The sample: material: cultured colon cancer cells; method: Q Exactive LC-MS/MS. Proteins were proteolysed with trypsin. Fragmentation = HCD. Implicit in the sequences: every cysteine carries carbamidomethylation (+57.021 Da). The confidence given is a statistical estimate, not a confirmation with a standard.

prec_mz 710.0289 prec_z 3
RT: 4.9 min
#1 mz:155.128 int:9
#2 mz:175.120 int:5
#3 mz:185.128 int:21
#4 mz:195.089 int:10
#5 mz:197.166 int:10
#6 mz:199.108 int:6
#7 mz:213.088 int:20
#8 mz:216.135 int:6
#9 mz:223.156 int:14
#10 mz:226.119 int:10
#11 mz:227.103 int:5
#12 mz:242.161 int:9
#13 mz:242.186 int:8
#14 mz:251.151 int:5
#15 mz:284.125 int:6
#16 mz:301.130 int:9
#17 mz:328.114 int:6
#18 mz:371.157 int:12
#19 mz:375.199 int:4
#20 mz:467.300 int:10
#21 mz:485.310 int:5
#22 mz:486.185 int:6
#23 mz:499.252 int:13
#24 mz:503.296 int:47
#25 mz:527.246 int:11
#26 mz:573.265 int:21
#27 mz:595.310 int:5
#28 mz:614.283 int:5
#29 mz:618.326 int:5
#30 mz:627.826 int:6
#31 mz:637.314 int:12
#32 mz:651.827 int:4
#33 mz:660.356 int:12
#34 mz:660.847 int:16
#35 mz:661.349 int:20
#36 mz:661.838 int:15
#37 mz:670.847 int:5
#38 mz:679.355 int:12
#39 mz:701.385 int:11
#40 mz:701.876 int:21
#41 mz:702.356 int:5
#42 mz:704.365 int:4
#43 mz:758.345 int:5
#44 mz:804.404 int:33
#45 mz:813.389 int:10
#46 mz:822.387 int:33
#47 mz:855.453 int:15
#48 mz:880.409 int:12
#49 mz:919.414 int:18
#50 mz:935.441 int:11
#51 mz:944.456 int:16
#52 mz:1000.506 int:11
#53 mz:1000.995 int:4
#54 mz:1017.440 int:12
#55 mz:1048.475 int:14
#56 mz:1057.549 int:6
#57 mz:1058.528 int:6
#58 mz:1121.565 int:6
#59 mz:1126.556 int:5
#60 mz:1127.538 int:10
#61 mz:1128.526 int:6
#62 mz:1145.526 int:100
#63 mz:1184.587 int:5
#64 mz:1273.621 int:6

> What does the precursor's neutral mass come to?
2127.065 Da, the result of (m/z minus 1.00728) times 3.

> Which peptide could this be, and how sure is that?
KIKDPDASKPEDWDERAK (99%)

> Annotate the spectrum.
[(199.108, "PE-CO internal"), (213.088, "DP internal"), (216.135, "SK internal"), (227.103, "PE internal"), (242.186, "b2+"), (284.125, "PDA internal"), (328.114, "DPD internal"), (371.157, "PDAS internal"), (467.300, "b4-H2O+"), (485.310, "b4+"), (499.252, "PDASK internal"), (503.296, "y4+"), (573.265, "y9++"), (618.326, "y5+"), (637.314, "y10++"), (704.365, "precursor-NH3+++"), (804.404, "y6+"), (813.389, "b14++"), (822.387, "y14++"), (855.453, "b8+"), (935.441, "y16-NH3++"), (1000.506, "y17++"), (1048.475, "y8+"), (1145.526, "y9+"), (1273.621, "y10+")]